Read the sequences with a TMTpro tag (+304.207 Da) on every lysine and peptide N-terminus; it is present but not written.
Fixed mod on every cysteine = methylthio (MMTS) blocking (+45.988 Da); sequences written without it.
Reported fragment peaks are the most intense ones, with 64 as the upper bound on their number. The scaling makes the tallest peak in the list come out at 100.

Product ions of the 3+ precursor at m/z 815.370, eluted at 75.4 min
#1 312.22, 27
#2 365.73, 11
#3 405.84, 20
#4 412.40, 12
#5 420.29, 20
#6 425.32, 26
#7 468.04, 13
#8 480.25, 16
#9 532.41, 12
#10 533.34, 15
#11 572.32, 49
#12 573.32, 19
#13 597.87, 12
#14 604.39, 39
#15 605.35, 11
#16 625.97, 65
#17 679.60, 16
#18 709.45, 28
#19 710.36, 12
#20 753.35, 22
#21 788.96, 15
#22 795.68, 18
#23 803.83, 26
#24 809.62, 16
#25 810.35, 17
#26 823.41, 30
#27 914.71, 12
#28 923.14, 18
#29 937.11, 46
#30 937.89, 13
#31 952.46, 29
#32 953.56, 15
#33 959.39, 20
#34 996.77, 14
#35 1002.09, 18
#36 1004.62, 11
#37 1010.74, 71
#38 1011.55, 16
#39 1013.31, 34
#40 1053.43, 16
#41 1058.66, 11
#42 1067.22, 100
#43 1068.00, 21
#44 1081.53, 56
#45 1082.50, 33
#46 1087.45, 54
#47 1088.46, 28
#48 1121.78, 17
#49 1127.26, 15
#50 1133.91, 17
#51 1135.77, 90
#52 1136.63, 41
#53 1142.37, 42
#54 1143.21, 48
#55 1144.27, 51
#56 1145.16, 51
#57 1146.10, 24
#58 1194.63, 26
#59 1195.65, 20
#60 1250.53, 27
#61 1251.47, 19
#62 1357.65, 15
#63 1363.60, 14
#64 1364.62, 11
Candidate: DIACGCQYLEENHFIHR - secure
PTMs: only the fixed ones; Formula: C98[13C]7H159N27[15N]2O30S4; Calculated mass: 2443.0866 Da; Bond coverage: 16 of 16; Measured neutral mass: 2443.088 Da; Residues whose order the peaks leave open: none
Peak annotations: 312.22 is y2 | 412.40 is y6²⁺ | 420.29 is b1 | 425.32 is y3 | 532.41 is y8-H2O²⁺ | 533.34 is b2 | 572.32 is y4 | 573.32 is y4 M+1 | 597.87 is y9²⁺ | 604.39 is b3 | 605.35 is b3 M+1 | 625.97 is b8²⁺ | 679.60 is y10²⁺ | 709.45 is y5 | 710.36 is y5 M+1 | 753.35 is b4 | 810.35 is b5 | 823.41 is y6 | 937.11 is b13²⁺ | 952.46 is y7 | 953.56 is y7 M+1 | 959.39 is b6 | 1010.74 is b14²⁺ | 1013.31 is y16²⁺ | 1067.22 is b15²⁺ | 1081.53 is y8 | 1082.50 is y8 M+1 | 1087.45 is b7 | 1088.46 is b7 M+1 | 1135.77 is b16²⁺ | 1194.63 is y9 | 1195.65 is y9 M+1 | 1250.53 is b8 | 1251.47 is b8 M+1 | 1357.65 is y10 | 1363.60 is b9 | 1364.62 is b9 M+1

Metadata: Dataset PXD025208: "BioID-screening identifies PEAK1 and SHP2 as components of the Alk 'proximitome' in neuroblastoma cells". This sample is of Homo sapiens origin. Sample conditions: strain: neuroblastoma cell line expressing inducible ALK-BirA*; material: cells; extract: streptavidin pull-down of biotinylated proteins. The digest was prepared with trypsin. Setup: Orbitrap Fusion Lumos, CID. MS2 resolution: low (0.5 m/z tolerance).